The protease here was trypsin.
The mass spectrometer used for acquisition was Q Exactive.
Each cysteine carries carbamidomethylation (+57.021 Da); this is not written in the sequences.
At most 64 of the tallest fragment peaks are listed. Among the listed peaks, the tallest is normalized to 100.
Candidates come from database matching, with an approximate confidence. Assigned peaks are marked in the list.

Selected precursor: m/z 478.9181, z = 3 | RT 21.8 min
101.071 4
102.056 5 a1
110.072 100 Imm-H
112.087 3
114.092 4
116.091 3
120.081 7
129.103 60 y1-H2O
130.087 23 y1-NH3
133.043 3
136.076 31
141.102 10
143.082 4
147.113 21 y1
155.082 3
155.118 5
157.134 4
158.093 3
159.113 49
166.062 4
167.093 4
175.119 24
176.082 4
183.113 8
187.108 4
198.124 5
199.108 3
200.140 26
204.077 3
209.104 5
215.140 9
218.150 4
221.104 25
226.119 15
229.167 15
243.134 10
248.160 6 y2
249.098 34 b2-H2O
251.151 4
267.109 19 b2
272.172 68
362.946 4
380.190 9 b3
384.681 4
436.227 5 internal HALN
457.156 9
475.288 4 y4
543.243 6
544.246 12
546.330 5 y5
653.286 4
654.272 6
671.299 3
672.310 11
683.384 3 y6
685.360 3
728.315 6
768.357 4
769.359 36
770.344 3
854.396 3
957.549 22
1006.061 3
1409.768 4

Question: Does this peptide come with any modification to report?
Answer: No, there is none to report.

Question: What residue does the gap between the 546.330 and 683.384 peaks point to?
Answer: That is a gap of 137.054, so it matches histidine (H) (residue mass 137.059).

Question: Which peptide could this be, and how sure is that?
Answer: EHLEATAHALNTK (almost certain)

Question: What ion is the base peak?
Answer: m/z 110.072 is Imm-H: the immonium ion of histidine.